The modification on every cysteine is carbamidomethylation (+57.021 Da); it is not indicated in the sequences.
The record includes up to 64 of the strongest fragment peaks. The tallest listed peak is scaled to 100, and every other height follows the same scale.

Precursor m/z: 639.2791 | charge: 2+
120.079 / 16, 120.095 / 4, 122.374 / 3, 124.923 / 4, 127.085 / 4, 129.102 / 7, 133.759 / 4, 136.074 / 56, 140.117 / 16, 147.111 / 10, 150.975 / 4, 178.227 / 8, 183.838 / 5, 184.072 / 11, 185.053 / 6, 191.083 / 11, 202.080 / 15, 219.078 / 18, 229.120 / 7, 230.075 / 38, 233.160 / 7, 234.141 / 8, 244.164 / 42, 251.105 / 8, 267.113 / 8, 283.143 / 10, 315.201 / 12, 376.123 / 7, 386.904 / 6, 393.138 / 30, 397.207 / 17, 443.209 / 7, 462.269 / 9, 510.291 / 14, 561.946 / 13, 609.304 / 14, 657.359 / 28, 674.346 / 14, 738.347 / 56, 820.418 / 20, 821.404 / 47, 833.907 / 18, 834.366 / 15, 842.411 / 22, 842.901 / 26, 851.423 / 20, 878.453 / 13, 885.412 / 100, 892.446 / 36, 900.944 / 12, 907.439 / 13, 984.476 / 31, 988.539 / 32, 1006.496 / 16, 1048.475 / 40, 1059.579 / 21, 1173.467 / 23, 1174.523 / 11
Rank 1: NDYFEM[Oxidation]FAPK
Conf.: 0.99
Mods: oxidation on M6; Formula: C59H80N12O18S; Calculated mass: 1276.5434 Da; Intensity explained: 46%; Bonds covered: 8 of 9; Residues the ladder does not order: N1-D2
Labelled peaks:
y1	147.111
y2	244.164
y3	315.201
y4	462.269
y5	609.304
y6	738.347
y7	885.412
y7++	443.209
y8	1048.475
b2	230.075
b3	393.138
y1-H2O	129.102
y6-CH4SO	674.346
y8-CH4SO	984.476
a2	202.080
immonium F	120.079
immonium Y	136.074

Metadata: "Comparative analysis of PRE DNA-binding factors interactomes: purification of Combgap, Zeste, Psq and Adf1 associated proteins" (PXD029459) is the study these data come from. organism=Drosophila melanogaster. For digestion, trypsin was used. Which instrument? Orbitrap Fusion Lumos.